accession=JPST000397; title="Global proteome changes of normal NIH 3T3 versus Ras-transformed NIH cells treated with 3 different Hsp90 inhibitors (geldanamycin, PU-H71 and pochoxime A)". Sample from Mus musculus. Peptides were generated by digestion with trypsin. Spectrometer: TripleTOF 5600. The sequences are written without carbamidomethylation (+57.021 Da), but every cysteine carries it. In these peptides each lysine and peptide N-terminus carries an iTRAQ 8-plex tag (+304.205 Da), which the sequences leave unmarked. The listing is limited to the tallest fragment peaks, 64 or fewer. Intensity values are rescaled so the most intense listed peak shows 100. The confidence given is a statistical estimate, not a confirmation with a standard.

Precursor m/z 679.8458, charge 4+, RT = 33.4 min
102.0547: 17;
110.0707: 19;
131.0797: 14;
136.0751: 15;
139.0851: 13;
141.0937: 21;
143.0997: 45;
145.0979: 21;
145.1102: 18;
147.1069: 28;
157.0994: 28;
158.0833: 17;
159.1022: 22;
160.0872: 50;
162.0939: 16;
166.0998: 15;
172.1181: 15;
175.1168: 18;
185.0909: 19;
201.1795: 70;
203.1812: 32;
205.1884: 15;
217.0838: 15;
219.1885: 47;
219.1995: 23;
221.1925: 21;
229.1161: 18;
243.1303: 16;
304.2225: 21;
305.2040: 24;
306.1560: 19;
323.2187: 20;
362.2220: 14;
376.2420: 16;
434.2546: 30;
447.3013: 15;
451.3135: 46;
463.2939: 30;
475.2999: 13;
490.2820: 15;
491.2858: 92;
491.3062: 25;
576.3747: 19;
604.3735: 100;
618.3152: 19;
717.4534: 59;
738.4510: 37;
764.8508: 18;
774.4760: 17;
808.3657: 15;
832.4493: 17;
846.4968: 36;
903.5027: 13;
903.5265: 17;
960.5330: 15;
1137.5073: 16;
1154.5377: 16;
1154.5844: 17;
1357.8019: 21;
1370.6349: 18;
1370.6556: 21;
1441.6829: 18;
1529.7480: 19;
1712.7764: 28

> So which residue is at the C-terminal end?
Residue: lysine (K).

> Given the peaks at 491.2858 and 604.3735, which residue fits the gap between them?
Gap of 113.0877 observed, consistent with residue mass 113.0841 for leucine or isoleucine (L/I).

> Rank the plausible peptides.
WLLEGTPSSASEGDEDMRK
Reliability: high

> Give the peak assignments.
imm. E = 102.0547, y1 = 451.3135, a1 = 463.2939, b1 = 491.2858, a2 = 576.3747, b2 = 604.3735, b3 = 717.4534, y3 = 738.4510, y11^2 = 764.8508, y12^2 = 808.3657, b4 = 846.4968, b5 = 903.5265, y7 = 1154.5844, y9 = 1370.6556, y10 = 1441.6829, y13 = 1712.7764

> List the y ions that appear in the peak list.
y1, y3, y7, y9, y10, y11, y12 and y13.